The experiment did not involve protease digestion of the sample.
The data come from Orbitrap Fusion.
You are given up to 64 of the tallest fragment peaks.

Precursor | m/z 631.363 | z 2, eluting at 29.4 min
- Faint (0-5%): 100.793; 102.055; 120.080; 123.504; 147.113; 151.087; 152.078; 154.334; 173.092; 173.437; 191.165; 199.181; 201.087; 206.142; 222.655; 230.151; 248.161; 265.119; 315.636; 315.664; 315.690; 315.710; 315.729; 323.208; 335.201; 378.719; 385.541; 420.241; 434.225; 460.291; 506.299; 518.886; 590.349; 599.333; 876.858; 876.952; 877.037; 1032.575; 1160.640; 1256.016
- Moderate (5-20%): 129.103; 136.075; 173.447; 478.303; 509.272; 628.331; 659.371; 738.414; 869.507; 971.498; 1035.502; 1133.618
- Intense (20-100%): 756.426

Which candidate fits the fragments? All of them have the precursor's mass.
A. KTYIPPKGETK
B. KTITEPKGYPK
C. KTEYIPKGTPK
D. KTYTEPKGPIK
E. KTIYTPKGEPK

A fits best. Matched b and y fragment ions: 11 for A, 4 for B, 4 for C, 5 for D and 7 for E.

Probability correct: 99%
Marked peaks:
102.06  immonium E
129.10  y1-H2O
136.08  immonium Y
147.11  y1
230.15  b2
248.16  y2
265.12  internal-TY
323.21  internal-PPK
378.72  y7++
434.23  y4
478.30  a4
506.30  b4
509.27  internal-PPKGE
659.37  y6
738.41  y7-H2O
756.43  y7
869.51  y8
1032.58  y9
1133.62  y10